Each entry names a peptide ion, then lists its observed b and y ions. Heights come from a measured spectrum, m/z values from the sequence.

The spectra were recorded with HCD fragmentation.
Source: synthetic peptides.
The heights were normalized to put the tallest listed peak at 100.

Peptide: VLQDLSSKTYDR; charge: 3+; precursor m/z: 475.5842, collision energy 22
175.119:1 = y1
213.160:15 = b2
277.632:1 = y4²⁺
290.146:1 = y2
341.218:1 = b3
341.680:1 = y5²⁺
385.196:1 = y6²⁺
428.712:2 = y7²⁺
436.248:1 = b8²⁺
453.209:1 = y3
456.245:1 = b4
485.254:5 = y8²⁺
486.772:1 = b9²⁺
542.767:13 = y9²⁺
554.257:2 = y4
569.329:1 = b5
606.796:100 = y10²⁺
625.817:1 = b11²⁺
656.361:1 = b6
663.338:36 = y11²⁺
682.352:1 = y5
769.384:1 = y6
856.416:1 = y7
969.500:1 = y8
1084.527:1 = y9

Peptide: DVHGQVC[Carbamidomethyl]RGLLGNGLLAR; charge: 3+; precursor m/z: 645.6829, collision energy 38
175.119:18 = y1
215.103:1 = b2
246.156:3 = y2
352.162:13 = b3
359.240:3 = y3
409.183:2 = b4
472.324:1 = y4
505.235:2 = b9²⁺
529.346:4 = y5
537.242:2 = b5
561.777:1 = b10²⁺
570.354:1 = y11²⁺
636.310:1 = b6
643.389:3 = y6
650.369:7 = y12²⁺
699.904:10 = y13²⁺
700.410:23 = y7
703.852:1 = b13²⁺
732.362:1 = b14²⁺
763.933:14 = y14²⁺
792.444:100 = y15²⁺
813.494:10 = y8
860.973:16 = y16²⁺
926.578:3 = y9
983.600:13 = y10

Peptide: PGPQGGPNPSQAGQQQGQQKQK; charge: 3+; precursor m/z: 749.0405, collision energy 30
147.113:31 = y1
155.081:24 = b2
380.193:100 = b4
403.266:38 = y3
531.325:23 = y4
579.305:33 = y10²⁺
614.823:38 = y11²⁺
705.331:99 = b8
716.405:49 = y6
770.895:66 = y14²⁺
844.464:32 = y7
876.443:68 = y16²⁺
889.416:24 = b10
904.954:45 = y17²⁺
933.464:87 = y18²⁺
997.494:26 = y19²⁺
1017.475:32 = b11
1157.602:50 = y10
1228.639:29 = y11

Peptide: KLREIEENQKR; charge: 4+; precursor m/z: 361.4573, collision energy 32
175.119:100 = y1
273.161:5 = y4²⁺
303.214:60 = y2
320.711:5 = b5²⁺
385.232:5 = b6²⁺
431.272:43 = y3
438.909:36 = y10³⁺
449.753:5 = b7²⁺
545.315:33 = y4
674.358:20 = y5
803.401:10 = y6